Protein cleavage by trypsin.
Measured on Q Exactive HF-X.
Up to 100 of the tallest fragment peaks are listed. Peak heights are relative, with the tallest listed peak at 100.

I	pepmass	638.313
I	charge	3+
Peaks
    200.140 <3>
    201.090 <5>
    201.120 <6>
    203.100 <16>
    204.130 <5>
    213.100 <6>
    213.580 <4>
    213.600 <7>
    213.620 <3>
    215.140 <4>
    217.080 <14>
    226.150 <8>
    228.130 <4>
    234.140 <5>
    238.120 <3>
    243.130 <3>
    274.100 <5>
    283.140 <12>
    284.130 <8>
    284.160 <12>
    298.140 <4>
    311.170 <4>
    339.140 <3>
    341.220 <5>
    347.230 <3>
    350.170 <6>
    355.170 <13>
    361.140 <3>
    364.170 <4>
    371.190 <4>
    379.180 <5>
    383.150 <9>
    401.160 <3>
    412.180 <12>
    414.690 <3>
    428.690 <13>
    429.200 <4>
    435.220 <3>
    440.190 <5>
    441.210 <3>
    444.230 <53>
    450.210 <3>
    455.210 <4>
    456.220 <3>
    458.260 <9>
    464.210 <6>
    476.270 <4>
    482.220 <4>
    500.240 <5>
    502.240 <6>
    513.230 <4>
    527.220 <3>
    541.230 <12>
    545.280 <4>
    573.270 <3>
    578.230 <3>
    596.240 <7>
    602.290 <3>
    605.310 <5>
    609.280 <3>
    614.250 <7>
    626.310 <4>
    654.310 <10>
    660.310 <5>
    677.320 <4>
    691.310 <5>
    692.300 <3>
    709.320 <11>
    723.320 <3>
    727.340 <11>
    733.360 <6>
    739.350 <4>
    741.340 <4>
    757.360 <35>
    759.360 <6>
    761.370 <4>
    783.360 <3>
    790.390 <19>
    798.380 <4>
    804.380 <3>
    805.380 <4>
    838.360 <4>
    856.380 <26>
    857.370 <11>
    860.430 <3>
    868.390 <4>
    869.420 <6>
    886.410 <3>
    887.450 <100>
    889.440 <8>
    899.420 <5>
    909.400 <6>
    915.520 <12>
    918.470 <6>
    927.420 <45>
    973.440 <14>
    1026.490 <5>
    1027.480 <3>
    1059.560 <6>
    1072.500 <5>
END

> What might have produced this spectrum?
GSHGTSSLEAVPGQEELSK - confident

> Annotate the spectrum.
ion	m/z
y8	887.450
y8(2+)	444.230
b10	927.420
b9	856.380
y7	790.390
b8-18(2+)	355.170
b9(2+)	428.690
int PGQ	283.140
int PGQE	412.180
b8	727.340
b8-18	709.320
int PGQEEL	654.310
y4-18	458.260
b7	614.250
b7-18	596.240
y8-18	869.420
b10-18	909.400
y6	733.360
b10(2+)	464.210
y5	605.310
a10	899.420
b11	1026.490
b5	440.190
b9-18	838.360
y4	476.270
b8(2+)	364.170
b10-18(2+)	455.210
b6	527.220
b4	339.140
y3	347.230
y8-18(2+)	435.220

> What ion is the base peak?
You are looking at y8 at m/z 887.450, which corresponds to the last 8 residues (PGQEELSK), charge 1+.

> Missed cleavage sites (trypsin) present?
No.